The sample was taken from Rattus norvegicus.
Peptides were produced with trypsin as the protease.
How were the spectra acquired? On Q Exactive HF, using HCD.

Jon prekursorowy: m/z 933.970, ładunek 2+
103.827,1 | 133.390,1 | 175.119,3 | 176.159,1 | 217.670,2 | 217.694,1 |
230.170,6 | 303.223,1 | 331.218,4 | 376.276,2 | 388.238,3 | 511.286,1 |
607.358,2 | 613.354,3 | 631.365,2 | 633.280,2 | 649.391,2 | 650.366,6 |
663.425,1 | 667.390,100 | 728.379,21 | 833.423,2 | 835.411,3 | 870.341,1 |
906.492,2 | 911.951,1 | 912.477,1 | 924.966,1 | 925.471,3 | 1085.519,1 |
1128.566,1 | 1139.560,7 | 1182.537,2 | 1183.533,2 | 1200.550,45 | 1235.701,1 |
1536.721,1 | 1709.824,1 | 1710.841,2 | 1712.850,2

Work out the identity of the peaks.
| m/z | ion |
|---|---|
| 175.119 | y1 +R |
| 667.390 | y6 |
| 1139.560 | y10 |
| 1536.721 | y14 |
| 331.218 | b1 +(+229.16)-T |
| 388.238 | b2 +G |
| 613.354 | b4 +PQ |
| 728.379 | b5 +N(+0.98) |
| 1085.519 | b8 +GWN |
| 1200.550 | b9 +D |
| 650.366 | y6-NH3 |
| 1182.537 | b9-H2O |
| 1183.533 | b9-NH3 |
| 303.223 | a1 |
| 924.966 | precursor-H2O^2+ |
| 230.170 | intact tag |

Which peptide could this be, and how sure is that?
(+229.16)-TGPQN(+0.98)GWNDPPALNR (prob. 0.99)

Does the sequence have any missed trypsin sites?
No.

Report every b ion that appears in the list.
b1, b2, b4, b5, b8 and b9.

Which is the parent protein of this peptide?
Protein transport protein Sec31A (Sec31a, Q9Z2Q1), residues 1018 to 1032.